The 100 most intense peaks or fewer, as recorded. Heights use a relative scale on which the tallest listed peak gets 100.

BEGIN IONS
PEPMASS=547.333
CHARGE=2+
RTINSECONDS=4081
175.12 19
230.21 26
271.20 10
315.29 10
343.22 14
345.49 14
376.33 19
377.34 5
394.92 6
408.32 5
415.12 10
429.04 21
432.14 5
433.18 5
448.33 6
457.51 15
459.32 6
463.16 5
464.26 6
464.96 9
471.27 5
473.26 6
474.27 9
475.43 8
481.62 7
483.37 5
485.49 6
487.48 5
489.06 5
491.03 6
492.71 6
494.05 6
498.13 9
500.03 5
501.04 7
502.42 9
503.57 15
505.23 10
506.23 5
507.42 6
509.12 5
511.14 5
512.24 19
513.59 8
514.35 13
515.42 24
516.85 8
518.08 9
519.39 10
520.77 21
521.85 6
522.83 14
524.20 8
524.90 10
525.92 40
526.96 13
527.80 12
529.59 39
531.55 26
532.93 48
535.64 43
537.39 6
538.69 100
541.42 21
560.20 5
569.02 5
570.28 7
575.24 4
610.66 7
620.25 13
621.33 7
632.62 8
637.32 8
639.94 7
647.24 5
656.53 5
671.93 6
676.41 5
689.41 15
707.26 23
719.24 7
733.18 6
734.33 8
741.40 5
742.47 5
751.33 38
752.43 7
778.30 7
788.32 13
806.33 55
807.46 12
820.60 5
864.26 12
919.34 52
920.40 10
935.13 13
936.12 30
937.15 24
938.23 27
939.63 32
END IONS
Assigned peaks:
175.12  y1
474.27  y4
637.32  y5
751.33  y6
376.33  y6++
343.22  b1
620.25  b3
707.26  b4
806.33  b5
919.34  b6
734.33  y6-NH3
788.32  b5-H2O
315.29  a1
538.69  precursor-H2O++
621.33  b3 iso1
752.43  y6 iso1
807.46  b5 iso1
920.40  b6 iso1
Proposed sequence: [TMT6plex]-INYSVLR, almost certain
Monoisotopic mass: 1092.6494 Da | Bond coverage: 6 of 6 | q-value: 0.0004 | Neutral mass: 1092.651 Da | Order not fixed by the main ion series: none

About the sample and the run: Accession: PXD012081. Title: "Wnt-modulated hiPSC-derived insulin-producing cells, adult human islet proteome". organism=Homo sapiens. Sample details: run type: fraction series; material: hiPSC-derived pancreatic endocrine cells and adult pancreatic islets (mixed in TMT pool); extract: basic pH reversed-phase peptide fraction. Digestion enzyme: trypsin. MS/MS on Orbitrap Fusion, fragmentation by CID. Fragments were measured at unit resolution, so match them within 0.5 m/z.